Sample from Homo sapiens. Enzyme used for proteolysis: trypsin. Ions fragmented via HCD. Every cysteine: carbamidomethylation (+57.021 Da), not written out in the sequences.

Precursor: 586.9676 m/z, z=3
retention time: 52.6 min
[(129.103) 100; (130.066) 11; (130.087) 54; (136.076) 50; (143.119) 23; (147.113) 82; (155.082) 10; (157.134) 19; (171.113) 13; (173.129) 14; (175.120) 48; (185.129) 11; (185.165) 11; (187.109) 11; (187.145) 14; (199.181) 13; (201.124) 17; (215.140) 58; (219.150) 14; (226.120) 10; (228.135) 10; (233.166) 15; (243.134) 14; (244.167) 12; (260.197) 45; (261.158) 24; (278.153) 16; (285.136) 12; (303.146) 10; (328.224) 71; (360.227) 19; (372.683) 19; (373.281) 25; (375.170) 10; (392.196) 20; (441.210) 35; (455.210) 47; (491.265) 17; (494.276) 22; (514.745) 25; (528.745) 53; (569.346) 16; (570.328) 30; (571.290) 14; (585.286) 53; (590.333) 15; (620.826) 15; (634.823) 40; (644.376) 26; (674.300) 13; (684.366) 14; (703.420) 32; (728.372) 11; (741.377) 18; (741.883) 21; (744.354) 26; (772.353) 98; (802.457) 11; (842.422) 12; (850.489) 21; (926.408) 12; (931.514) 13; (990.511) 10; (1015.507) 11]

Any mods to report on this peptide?
No, none.

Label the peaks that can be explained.
129.103 [y1-H2O], 130.087 [y1-NH3], 136.076 [imm(Y)], 147.113 [y1], 278.153 [y2], 285.136 [internal HF], 303.146 [b2-NH3], 360.227 [internal FLV], 375.170 [y3-NH3], 392.196 [y3], 455.210 [b6^2], 491.265 [y4], 494.276 [y8^2], 528.745 [b7^2], 585.286 [b8^2], 590.333 [y5], 634.823 [b9^2], 703.420 [y6], 741.377 [b11^2], 741.883 [b11^2 isotope], 744.354 [a5], 772.353 [b5], 850.489 [y7]

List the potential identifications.
1. YREWHHFLVVNMK | high, 99%

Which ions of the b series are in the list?
b5, b6, b7, b8, b9 and b11.

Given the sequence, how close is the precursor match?
Referenced to the computed m/z of 586.9681, the error is -0.8 ppm.

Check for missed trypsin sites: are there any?
1 found, after R2.